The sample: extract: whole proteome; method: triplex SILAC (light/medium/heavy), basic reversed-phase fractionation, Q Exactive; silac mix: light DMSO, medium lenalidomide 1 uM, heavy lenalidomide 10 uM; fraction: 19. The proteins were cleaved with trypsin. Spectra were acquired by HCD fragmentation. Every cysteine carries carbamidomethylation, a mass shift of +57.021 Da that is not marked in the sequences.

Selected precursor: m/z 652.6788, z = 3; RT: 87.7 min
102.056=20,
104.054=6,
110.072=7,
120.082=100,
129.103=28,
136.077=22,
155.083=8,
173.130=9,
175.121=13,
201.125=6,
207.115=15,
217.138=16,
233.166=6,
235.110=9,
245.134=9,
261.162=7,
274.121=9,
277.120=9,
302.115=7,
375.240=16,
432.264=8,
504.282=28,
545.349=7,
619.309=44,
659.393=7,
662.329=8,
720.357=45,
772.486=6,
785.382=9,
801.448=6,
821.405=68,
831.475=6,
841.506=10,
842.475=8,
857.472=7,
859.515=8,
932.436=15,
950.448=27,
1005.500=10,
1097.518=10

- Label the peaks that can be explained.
  * 175.121 = y1 +R
* 375.240 = y3 +SL
* 504.282 = y4 +E
* 619.309 = y5 +D
* 720.357 = y6 +T
* 821.405 = y7 +T
* 950.448 = y8 +E
* 1097.518 = y9 +F
* 432.264 = b3 +(+43.01)-KLF
* 545.349 = b4 +I
* 659.393 = b6 +GG
* 859.515 = b8 +LS
* 932.436 = y8-H2O
* 841.506 = b8-H2O
* 173.130 = int LS-CO
* 201.125 = int LS
* 207.115 = int SF-CO
* 233.166 = int LF-CO
* 235.110 = int SF
* 261.162 = int LF
* 277.120 = int FE
* 102.056 = immonium E
* 120.082 = immonium F

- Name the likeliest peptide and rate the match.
  (+43.01)-KLFIGGLSFETTDESLR
Match confidence: 99%